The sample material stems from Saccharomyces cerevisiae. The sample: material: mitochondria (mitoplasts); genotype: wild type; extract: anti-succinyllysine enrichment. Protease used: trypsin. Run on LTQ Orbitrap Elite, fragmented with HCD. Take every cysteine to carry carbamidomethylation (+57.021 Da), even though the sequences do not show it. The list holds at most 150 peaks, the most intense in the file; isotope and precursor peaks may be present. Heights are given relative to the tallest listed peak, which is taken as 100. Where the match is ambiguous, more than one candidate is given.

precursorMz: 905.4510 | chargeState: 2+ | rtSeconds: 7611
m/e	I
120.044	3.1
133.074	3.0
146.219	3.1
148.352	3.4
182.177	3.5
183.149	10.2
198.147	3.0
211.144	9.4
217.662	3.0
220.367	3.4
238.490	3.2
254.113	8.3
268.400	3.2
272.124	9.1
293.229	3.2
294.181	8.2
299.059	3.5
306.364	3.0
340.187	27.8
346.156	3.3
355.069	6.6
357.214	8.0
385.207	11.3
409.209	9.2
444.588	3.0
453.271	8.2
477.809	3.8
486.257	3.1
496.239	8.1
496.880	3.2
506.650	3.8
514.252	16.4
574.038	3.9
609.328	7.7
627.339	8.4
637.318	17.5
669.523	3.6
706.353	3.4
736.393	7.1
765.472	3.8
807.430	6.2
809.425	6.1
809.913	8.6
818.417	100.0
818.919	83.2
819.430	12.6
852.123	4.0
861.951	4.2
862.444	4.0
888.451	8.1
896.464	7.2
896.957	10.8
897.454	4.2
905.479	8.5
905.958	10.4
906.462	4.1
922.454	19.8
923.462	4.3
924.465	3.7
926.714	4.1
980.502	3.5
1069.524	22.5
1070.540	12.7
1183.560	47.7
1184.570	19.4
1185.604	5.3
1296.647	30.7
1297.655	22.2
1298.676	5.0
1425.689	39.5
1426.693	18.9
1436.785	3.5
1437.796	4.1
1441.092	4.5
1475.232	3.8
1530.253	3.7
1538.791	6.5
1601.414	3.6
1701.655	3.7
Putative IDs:
1) SSPIELNFDAVK[Succinyl]DFK	0.90
Mods: succinylation on K12
Elemental formula: C82H124N18O28
Theoretical neutral mass: 1808.8832 Da
Precursor mass error: +2.3 ppm
Explained intensity: 76%
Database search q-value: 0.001
From protein: Cytochrome b-c1 complex subunit 2, mitochondrial (QCR2, P07257)
Neutral mass: 1808.887 Da
Stretches of unproven order: F14-K15
Interpreted peaks:
183.15	internal PI-CO
211.14	internal PI
254.11	b3-H2O
272.12	b3
294.18	y2
340.19	internal PIE
357.21	a4
385.21	b4
409.21	y3
453.27	internal PIEL
486.26	a5
496.24	b5-H2O
514.25	b5
609.33	b6-H2O
627.34	b6
637.32	y4
736.39	y5
807.43	y6
809.43	y13-H2O 2+
809.91	y13-NH3 2+
818.42	y13 2+
818.92	y13 2+ 13C
861.95	y14 2+
888.45	b8
922.45	y7
923.46	y7 13C
924.47	y7 13C2
1069.52	y8
1183.56	y9
1184.57	y9 13C
1296.65	y10
1297.66	y10 13C
1425.69	y11
1426.69	y11 13C
1538.79	y12